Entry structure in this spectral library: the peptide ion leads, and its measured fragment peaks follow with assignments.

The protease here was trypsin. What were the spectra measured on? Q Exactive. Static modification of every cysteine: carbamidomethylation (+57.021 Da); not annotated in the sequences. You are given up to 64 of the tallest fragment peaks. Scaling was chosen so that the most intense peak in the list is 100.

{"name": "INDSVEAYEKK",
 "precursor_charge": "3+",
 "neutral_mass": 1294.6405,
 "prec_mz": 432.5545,
 "mz": [98.985, 102.055, 110.072, 129.103, 130.087, 136.076, 141.103, 147.113, 159.076, 159.113, 173.129, 175.072, 175.119, 183.113, 185.055, 187.108, 196.145, 197.128, 200.013, 201.123, 203.066, 207.113, 211.107, 213.051, 228.134, 229.119, 230.077, 235.108, 240.134, 251.151, 257.197, 258.145, 275.208, 282.072, 284.124, 293.114, 299.099, 300.083, 315.177, 317.110, 319.173, 353.146, 364.150, 367.136, 386.240, 403.156, 404.252, 428.286, 434.198, 533.267, 534.271, 567.314, 605.304, 621.341, 622.344, 634.314, 635.319, 638.352, 705.395, 749.383, 750.374, 767.395, 866.464, 953.494],
 "i": [20, 24, 25, 95, 26, 76, 9, 46, 8, 19, 18, 8, 13, 15, 9, 11, 8, 8, 9, 74, 8, 10, 9, 8, 8, 18, 41, 8, 33, 8, 7, 9, 45, 6, 8, 14, 28, 7, 8, 11, 28, 7, 11, 12, 16, 16, 19, 12, 13, 7, 11, 31, 6, 13, 23, 18, 63, 55, 6, 37, 8, 100, 33, 33],
 "annotation": ["", "imm(E)", "", "y1-H2O", "y1-NH3", "imm(Y)", "", "y1", "", "", "", "", "", "", "", "", "", "", "", "", "", "", "b2-NH3", "", "b2", "", "", "", "", "", "y2-H2O", "", "y2", "", "", "", "int(NDS-H2O)", "", "", "int(NDS)", "", "", "int(EAY)", "", "y3-H2O", "", "y3", "", "", "", "", "y4", "", "", "", "", "", "y5", "", "y6-H2O", "y6-NH3", "y6", "y7", "y8"]}
Probability correct: 99%

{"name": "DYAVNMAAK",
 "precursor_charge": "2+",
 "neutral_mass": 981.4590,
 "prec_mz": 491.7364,
 "mz": [70.066, 72.081, 74.061, 84.045, 84.081, 86.097, 87.056, 88.040, 101.071, 102.055, 120.081, 129.103, 130.086, 136.076, 141.102, 143.118, 147.113, 169.073, 169.098, 171.113, 175.119, 187.144, 188.071, 191.082, 199.546, 206.081, 207.113, 214.118, 215.139, 218.150, 231.097, 233.092, 235.108, 246.091, 246.127, 251.103, 258.145, 261.087, 275.172, 279.098, 285.156, 289.187, 293.077, 317.128, 340.198, 345.159, 350.135, 360.140, 388.165, 416.196, 420.228, 470.207, 487.233, 517.246, 534.271, 633.338, 636.320, 646.341, 704.376, 707.353, 747.389, 771.352, 868.406, 1263.632],
 "i": [21, 13, 3, 4, 10, 23, 5, 3, 3, 3, 13, 13, 7, 26, 2, 4, 10, 4, 4, 3, 3, 2, 3, 6, 3, 5, 27, 5, 3, 7, 3, 7, 5, 6, 3, 100, 3, 2, 2, 22, 13, 10, 4, 7, 4, 4, 4, 3, 6, 6, 7, 3, 3, 3, 14, 18, 2, 2, 34, 3, 8, 3, 7, 3],
 "annotation": ["", "imm(V)", "", "", "imm(K-NH3)", "", "imm(N)", "a1", "", "", "", "y1-H2O", "y1-NH3", "imm(Y)", "", "int(AV-CO)", "y1", "", "", "int(AV)", "", "", "", "", "", "", "int(YA-CO)", "int(VN)", "", "y2", "", "", "int(YA)", "int(NM)", "", "a2", "", "b2-H2O", "", "b2", "int(AVN)", "y3", "", "int(NMA)", "", "int(VNM)", "b3", "", "int(NMAA)", "int(AVNM)", "y4", "", "", "y5-NH3", "y5", "y6", "", "", "y7", "", "", "", "", ""]}
Probability correct: 99%

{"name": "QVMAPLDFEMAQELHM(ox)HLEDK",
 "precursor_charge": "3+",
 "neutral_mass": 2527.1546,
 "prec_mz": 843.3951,
 "mz": [175.119, 182.129, 183.113, 183.149, 200.140, 203.121, 210.124, 228.134, 229.100, 237.123, 262.140, 265.118, 274.122, 290.114, 326.171, 341.164, 342.148, 359.175, 373.172, 412.200, 445.246, 473.240, 475.262, 504.268, 546.300, 602.282, 641.325, 659.383, 724.362, 733.326, 737.367, 788.360, 788.427, 804.358, 861.422, 885.438, 888.403, 902.470, 925.420, 969.440, 974.511, 1013.472, 1015.555, 1070.480, 1103.546, 1114.622, 1167.553, 1183.561, 1201.658, 1215.566, 1258.678, 1295.598, 1302.647, 1312.620, 1313.611, 1366.652, 1421.736, 1433.684, 1497.674, 1561.330, 1561.587, 1888.827, 2034.959, 2098.953],
 "i": [6, 22, 20, 12, 30, 6, 13, 13, 8, 41, 9, 19, 13, 8, 28, 9, 23, 6, 7, 9, 5, 7, 10, 7, 30, 15, 12, 26, 9, 10, 11, 8, 16, 8, 11, 6, 6, 75, 13, 8, 7, 10, 100, 23, 6, 29, 5, 13, 27, 10, 79, 15, 15, 11, 30, 17, 57, 12, 13, 7, 12, 18, 37, 46],
 "annotation": ["", "", "", "", "a2", "", "b2-H2O", "b2", "", "", "y2", "", "", "", "int(PLD)", "b3-H2O", "b3-NH3", "b3", "y3-H2O", "b4-H2O", "", "int(PLDF)", "", "y4", "", "int(PLDFE)", "y5", "", "y6-CH4SO", "int(PLDFEM)", "b7-H2O", "y6", "", "", "y7-CH4SO", "", "", "", "y7", "", "y8-CH4SO", "b9-H2O", "", "", "y9-CH4SO", "", "y9", "", "", "b11-H2O", "", "y10", "y11-CH4SO", "", "", "y11", "", "y12-CH4SO", "y12", "", "", "y15", "y17-CH4SO", "y17"]}
Probability correct: 99%